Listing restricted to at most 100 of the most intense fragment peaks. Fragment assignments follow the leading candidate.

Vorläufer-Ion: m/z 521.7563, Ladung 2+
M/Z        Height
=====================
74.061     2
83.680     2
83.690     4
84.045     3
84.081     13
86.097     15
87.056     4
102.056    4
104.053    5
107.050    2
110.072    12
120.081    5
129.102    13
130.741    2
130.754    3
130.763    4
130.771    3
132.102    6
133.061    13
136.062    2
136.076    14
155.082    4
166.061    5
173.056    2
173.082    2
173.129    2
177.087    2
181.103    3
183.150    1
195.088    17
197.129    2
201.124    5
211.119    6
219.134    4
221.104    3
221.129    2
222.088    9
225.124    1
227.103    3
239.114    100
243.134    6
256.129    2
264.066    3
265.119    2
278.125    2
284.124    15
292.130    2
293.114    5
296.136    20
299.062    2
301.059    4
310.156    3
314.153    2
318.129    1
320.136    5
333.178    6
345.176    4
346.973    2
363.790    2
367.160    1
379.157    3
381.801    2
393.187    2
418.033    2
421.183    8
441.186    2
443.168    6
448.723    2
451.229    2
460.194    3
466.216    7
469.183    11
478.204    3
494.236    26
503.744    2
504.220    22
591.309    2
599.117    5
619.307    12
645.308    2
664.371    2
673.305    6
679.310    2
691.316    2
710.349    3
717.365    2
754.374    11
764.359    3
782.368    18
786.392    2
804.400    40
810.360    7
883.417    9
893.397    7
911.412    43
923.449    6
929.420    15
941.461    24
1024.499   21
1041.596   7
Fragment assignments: 132.102 y1 +L; 717.365 y5; 804.400 y6 +S; 941.461 y7 +H; 239.114 b2 +TH; 619.307 b5 +SRH; 310.156 b5^2+; 782.368 b6 +Y; 911.412 b7 +E; 243.134 y2-H2O; 786.392 y6-H2O; 923.449 y7-H2O; 221.104 b2-H2O; 764.359 b6-H2O; 893.397 b7-H2O; 74.061 a1; 211.119 a2; 591.309 a5; 754.374 a6; 883.417 a7; 265.119 int YE-CO; 293.114 int YE; 84.045 Imm-E-H2O; 86.097 Imm-L/I; 102.056 Imm-E; 110.072 Imm-H; 136.076 Imm-Y
Peptide call: THSRHYEL
Confidence in the match: 99%
Modifications: none
Elemental formula: C45H67N15O14
Calculated mass: 1041.4992 Da
Precursor mass error: -1.1 ppm
Cleavages seen: 6 of 7
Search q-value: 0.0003
Protein match: Septin-8 (SEPTIN8, Q92599)

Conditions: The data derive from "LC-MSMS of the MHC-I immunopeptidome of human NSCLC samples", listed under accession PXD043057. The specimen is from Homo sapiens. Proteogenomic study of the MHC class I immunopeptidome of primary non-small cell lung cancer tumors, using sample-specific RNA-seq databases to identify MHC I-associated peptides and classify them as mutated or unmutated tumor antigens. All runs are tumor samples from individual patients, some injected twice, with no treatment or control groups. Conditions of this sample: material: lung tumor tissue; clinical group: non-small cell lung carcinoma; extract: MHC class I immunoprecipitation (W6/32), eluted peptides. Protease treatment was omitted before the peptides were measured. Spectra were acquired on orbitrap.